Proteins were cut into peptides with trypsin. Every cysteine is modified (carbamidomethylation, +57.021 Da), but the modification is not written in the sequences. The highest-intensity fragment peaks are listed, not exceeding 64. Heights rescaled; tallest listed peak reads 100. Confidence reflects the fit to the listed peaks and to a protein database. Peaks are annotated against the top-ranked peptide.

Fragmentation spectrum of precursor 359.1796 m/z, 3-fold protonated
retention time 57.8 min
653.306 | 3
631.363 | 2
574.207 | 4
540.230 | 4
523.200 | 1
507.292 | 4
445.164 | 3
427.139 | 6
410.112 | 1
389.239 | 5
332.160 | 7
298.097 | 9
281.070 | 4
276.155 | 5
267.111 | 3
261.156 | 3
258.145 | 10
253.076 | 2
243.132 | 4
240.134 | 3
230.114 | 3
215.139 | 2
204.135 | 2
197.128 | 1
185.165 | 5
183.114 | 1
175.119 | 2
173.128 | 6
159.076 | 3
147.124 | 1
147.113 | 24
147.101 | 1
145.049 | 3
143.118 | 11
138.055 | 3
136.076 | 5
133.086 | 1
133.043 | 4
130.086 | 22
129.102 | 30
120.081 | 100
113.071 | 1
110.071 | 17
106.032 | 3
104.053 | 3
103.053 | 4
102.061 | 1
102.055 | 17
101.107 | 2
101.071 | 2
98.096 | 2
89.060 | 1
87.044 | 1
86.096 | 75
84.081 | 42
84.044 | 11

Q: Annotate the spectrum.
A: 120.081 imm. F; 86.096 imm. L/I; 84.081 imm. K-NH3; 129.102 y1-H2O; 147.113 y1; 130.086 y1-NH3; 110.071 imm. H; 102.055 imm. E; 84.044 imm. E-H2O; 258.145 y2-H2O; 298.097 internal CH; 427.139 internal CHE; 276.155 y2; 389.239 y3; 243.132 internal EL; 574.207 b4; 133.043 imm. C(cam); 445.164 b3; 267.111 internal HE; 215.139 internal EL-CO; 631.363 y5; 101.107 imm. K

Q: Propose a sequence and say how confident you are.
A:
#1 FCHELLEK	0.99

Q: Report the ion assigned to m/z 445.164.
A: At m/z 445.164: b3, corresponding to the first 3 residues (FCH), charge 1+.

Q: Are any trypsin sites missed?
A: There are none.

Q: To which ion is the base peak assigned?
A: The ion imm. F gives the peak at m/z 120.081; it corresponds to the immonium ion of phenylalanine.

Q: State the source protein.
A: Aminotransferase (HPATCC43504_00870, A0AAD1DEH0, Helicobacter pylori), residues 340 to 347; number of other genes with the same peptide: 33.